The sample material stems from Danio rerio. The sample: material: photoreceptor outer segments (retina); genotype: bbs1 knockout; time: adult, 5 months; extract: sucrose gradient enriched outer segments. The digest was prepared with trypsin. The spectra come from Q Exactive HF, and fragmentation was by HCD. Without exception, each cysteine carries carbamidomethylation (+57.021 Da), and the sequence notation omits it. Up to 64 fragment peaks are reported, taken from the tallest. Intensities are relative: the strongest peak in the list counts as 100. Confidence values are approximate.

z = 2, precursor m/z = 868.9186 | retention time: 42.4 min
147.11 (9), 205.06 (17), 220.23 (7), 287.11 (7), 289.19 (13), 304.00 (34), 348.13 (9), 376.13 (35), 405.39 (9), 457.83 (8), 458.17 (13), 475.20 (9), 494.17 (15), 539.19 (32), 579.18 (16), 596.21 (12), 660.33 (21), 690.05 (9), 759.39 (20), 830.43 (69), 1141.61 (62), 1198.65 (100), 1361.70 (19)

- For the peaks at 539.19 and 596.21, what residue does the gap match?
  The residue matching the gap of 57.02 is glycine (G), residue mass 57.02.

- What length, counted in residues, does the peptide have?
  The peptide is 17 residues long.

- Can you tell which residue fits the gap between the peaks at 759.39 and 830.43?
  The interval measures 71.04 and matches alanine (A), residue mass 71.04.

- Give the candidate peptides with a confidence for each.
  M[Oxidation]GGNYGPTIAVQNEAAK
Assignment confidence: 99%

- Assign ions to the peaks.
  y1	147.11
b2	205.06
y3	289.19
a4	348.13
b4	376.13
b5-CH4SO	475.20
b5	539.19
b6-NH3	579.18
b6	596.21
y6	660.33
y7	759.39
y8	830.43
y11	1141.61
y12	1198.65
y13	1361.70

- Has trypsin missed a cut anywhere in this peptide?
  The peptide contains none.

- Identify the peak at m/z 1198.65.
  At m/z 1198.65 the ion is y12, which denotes the last 12 residues (GPTIAVQNEAAK), charge 1+.

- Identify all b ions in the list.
  b2, b4, b5 and b6.